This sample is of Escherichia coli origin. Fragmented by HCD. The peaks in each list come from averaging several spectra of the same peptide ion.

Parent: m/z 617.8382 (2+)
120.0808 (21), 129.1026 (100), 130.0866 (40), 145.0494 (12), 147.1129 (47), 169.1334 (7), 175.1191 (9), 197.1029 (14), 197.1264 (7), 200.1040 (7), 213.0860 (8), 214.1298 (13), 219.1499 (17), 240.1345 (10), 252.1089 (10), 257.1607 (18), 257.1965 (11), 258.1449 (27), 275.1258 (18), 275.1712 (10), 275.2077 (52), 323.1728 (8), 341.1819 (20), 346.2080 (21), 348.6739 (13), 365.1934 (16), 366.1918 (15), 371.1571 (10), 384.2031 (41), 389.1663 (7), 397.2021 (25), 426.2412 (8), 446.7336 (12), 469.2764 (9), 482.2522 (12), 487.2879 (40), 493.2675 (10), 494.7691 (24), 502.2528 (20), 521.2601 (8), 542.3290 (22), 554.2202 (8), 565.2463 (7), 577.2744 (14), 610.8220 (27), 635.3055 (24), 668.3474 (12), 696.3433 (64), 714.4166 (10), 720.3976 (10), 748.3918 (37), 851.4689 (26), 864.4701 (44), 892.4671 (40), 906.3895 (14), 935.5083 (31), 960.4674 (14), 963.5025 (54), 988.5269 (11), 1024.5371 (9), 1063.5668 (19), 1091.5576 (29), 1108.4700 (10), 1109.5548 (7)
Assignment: FVHHNIPDKK
Estimated confidence: 99%
PTMs: none
Formula: C57H87N17O14
Intensity explained: 48%
Bonds covered: 7 of 9
From protein: Formate dehydrogenase, nitrate-inducible, cytochrome b556(Fdn) subunit (fdnI, P0AEK7)
Stretches of unproven order: F1-V2, P7-D8
Ions assigned:
y1	147.11
y2	275.21
y4	487.29
y6	714.42
y7	851.47
y7++	426.24
y8	988.53
y8++	494.77
b3	384.20
b4	521.26
b5	635.31
b6	748.39
b8	960.47
y1-H2O	129.10
y1-NH3	130.09
y2-H2O	257.20
y4-H2O	469.28
b3-H2O	366.19
a2	219.15
a4	493.27
a6	720.40
int. PDK	341.18
int. HNI	365.19
int. HHN	389.17
int. HHNI	502.25
immonium F	120.08